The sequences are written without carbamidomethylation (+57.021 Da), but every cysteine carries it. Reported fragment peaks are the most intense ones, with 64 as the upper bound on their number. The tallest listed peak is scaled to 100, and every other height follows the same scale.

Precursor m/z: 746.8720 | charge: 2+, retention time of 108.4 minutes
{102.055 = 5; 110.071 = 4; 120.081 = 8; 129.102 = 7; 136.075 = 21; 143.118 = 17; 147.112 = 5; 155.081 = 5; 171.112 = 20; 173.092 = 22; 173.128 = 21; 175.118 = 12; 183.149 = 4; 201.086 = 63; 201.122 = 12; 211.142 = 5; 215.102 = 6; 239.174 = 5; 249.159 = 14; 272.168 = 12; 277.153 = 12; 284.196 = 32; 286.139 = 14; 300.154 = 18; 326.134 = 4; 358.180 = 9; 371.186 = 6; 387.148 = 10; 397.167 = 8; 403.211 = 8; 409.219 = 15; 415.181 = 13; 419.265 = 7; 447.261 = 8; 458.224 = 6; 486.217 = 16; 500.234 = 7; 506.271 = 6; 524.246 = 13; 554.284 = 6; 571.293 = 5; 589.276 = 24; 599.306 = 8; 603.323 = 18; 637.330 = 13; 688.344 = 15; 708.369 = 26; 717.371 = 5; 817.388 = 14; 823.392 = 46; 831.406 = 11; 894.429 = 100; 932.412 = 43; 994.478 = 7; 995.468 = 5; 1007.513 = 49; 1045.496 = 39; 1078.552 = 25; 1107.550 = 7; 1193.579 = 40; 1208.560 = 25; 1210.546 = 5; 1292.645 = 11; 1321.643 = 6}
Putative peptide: AEVDALADALDYAR 99%
Formula: C64H101N17O24
Precursor error: +6.0 ppm
Share of listed intensity explained: 53%
Cleavages seen: 11 of 13
Observed mass: 1491.729 Da
Residues whose order the peaks leave open: A1-E2, Y12-A13
Interpreted peaks: 175.118 = y1+ | 409.219 = y3+ | 524.246 = y4+ | 637.330 = y5+ | 708.369 = y6+ | 823.392 = y7+ | 894.429 = y8+ | 1007.513 = y9+ | 1078.552 = y10+ | 1193.579 = y11+ | 1292.645 = y12+ | 201.086 = b2+ | 300.154 = b3+ | 415.181 = b4+ | 486.217 = b5+ | 599.306 = b6+ | 397.167 = b4-H2O+ | 173.092 = a2+ | 458.224 = a5+ | 215.102 = VD internal | 286.139 = VDA internal | 102.055 = immonium E | 136.075 = immonium Y
Probably co-isolated: TVAEATSLPIM(+15.99)LYNNPPAYR (3+), giving 201.122 = b2+ | 506.271 = y4+ | 603.323 = y5+ | 717.371 = y6+ | 831.406 = y7+ | 994.478 = y8+ | 1107.550 = y9+

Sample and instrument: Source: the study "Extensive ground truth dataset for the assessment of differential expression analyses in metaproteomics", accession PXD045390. The peptides result from digestion with trypsin. Measured on Orbitrap Exploris 480 (HCD).